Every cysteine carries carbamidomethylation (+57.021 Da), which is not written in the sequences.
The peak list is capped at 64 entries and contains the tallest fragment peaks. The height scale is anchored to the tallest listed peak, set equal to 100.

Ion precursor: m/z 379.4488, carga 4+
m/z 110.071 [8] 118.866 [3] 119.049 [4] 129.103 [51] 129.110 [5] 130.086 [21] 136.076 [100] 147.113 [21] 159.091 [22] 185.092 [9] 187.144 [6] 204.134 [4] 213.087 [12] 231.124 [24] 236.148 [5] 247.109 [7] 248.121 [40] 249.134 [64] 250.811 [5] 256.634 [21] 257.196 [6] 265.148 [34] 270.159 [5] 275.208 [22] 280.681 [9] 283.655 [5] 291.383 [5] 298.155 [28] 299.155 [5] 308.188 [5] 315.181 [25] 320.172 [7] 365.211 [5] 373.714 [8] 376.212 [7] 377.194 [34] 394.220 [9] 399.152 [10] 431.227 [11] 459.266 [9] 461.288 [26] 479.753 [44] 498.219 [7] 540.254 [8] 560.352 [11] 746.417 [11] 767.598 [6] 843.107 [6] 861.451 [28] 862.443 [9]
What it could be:
* KHQYPDGEVWKK (0.99)
Modifications: none
Molecular formula: C70H103N19O19
Theoretical neutral mass: 1513.7678 Da
Precursor mass error: -1.1 ppm
Cleavages seen: 8 of 11
Protein: Mitochondrial enolase superfamily member 1 (ENOSF1, Q7L5Y1)
Position in protein: 425-436
Species: Homo sapiens
Precursor neutral mass: 1513.766 Da
Peak labels:
Y immonium	136.076
b_2-17	249.134
y_1-18	129.103
y_8(2+)	479.753
b_3-17	377.194
y_7	861.451
y_3	461.288
int. WK	315.181
W immonium	159.091
y_2	275.208
y_1-17	130.086
y_1	147.113
int. PD	213.087
y_6	746.417
y_7(2+)	431.227
y_4	560.352
int. PDGE	399.152
int. PD-28	185.092
y_4(2+)	280.681
b_3	394.220
H immonium	110.071
y_6(2+)	373.714
b_4-17	540.254
y_8(3+)	320.172
b_3-18	376.212
int. PDGEV	498.219
y_2-18	257.196

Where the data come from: The sample under study is from Homo sapiens. The digestion used trypsin. Fragmentation used: HCD.